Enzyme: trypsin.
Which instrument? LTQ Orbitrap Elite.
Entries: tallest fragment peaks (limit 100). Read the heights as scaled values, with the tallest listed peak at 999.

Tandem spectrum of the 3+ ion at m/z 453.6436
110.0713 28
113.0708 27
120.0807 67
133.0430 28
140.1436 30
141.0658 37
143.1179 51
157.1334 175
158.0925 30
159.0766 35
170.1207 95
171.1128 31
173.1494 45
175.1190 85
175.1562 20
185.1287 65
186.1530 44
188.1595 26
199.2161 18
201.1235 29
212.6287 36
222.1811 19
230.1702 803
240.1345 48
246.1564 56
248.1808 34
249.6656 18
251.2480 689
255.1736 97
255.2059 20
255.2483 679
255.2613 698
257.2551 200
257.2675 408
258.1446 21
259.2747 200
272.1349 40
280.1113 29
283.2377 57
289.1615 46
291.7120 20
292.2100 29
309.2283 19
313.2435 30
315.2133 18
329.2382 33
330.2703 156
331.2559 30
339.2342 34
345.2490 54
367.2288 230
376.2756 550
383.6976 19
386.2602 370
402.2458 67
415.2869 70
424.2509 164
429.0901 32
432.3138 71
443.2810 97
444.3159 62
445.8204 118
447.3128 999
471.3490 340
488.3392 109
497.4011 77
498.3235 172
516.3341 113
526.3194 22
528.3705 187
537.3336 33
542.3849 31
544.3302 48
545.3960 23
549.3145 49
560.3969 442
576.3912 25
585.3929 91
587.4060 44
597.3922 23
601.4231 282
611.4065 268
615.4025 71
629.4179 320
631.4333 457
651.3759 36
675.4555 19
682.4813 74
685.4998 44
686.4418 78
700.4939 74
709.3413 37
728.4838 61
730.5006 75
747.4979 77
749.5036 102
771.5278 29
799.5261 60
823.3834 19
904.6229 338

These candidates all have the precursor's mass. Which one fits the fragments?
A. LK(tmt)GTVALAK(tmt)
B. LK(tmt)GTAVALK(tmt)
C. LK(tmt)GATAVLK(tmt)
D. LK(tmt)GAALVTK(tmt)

A, peptide LK(tmt)GTVALAK(tmt). In terms of matched b and y ions, the counts are 11 for A, 8 for B, 3 for C and 4 for D.

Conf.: 99%
Peak labels:
230.17,intact tag
240.13,int(GTV-H2O)
258.14,int(GTV)
315.21,b4++
376.28,y1
447.31,y2
471.35,b2
498.32,int(K(tmt)GT-H2O)
516.33,int(K(tmt)GT)
528.37,b3
542.38,y3-H2O
560.40,y3
601.42,a4
611.41,b4-H2O
615.40,int(K(tmt)GTV)
629.42,b4
631.43,y4
700.49,a5
728.48,b5
730.50,y5
771.53,a6
799.53,b6